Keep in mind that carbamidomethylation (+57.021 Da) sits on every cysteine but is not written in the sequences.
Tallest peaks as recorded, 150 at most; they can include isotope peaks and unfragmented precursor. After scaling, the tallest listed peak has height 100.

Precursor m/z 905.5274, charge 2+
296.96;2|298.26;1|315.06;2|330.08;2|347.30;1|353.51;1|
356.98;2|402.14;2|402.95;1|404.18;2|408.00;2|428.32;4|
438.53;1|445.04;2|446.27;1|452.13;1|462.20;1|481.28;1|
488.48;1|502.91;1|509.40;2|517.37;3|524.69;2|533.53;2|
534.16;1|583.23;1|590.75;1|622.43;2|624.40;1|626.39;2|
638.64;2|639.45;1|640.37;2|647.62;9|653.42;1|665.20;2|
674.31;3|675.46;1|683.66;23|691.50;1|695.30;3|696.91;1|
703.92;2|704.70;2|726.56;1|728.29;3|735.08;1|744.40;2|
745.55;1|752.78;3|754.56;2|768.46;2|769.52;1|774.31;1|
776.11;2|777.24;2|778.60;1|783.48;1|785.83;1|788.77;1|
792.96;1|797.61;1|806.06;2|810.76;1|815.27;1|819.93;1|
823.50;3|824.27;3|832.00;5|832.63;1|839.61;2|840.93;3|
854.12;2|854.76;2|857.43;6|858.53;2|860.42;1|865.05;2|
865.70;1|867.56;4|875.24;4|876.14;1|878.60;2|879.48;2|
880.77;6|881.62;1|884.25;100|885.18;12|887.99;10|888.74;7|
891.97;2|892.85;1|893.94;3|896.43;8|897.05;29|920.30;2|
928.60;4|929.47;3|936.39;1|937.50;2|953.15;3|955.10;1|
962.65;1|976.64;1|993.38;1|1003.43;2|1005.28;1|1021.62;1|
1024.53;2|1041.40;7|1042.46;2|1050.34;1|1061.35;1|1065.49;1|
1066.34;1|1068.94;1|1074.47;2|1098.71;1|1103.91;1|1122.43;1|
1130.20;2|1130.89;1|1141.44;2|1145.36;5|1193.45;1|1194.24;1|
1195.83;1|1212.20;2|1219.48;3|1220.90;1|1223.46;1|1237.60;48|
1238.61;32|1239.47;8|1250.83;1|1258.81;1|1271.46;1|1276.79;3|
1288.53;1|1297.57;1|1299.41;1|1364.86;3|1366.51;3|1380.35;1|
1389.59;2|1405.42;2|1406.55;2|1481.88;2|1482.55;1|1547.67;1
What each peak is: y_4 at 404.18 | y_5 +L at 517.37 | y_7 +QV at 744.40 | y_8 +I at 857.43 | y_9 +A at 928.60 | y_10 +L at 1041.40 | y_12 +PV at 1237.60 | y_13++ +K at 683.66 | b_4 at 445.04 | b_12++ at 647.62 | y_12-H2O at 1219.48 | precursor-H2O++ at 896.43 | y_7 isotope at 745.55 | y_8 isotope at 858.53 | y_9 isotope at 929.47 | y_10 isotope at 1042.46 | y_12 isotope at 1238.61
Sequences that fit:
- [Carbamyl]-SQADKPVLAIQVLGTVK | very likely
Modifications: carbamylation on the N-terminus
Chemical formula: C80H140N22O25
Monoisotopic mass: 1809.0360 Da
Mass error: +2.3 ppm
Intensity explained: 29%
Cleavages seen: 8 of 16
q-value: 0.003
Protein's organism: Mus musculus
Observed mass: 1809.040 Da

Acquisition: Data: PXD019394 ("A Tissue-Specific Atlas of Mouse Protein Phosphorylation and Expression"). The sample comes from Mus musculus. The digest was prepared with trypsin. Recorded with CID fragmentation (instrument: LTQ Orbitrap). Fragment masses are of low resolution, good to about 0.5 m/z.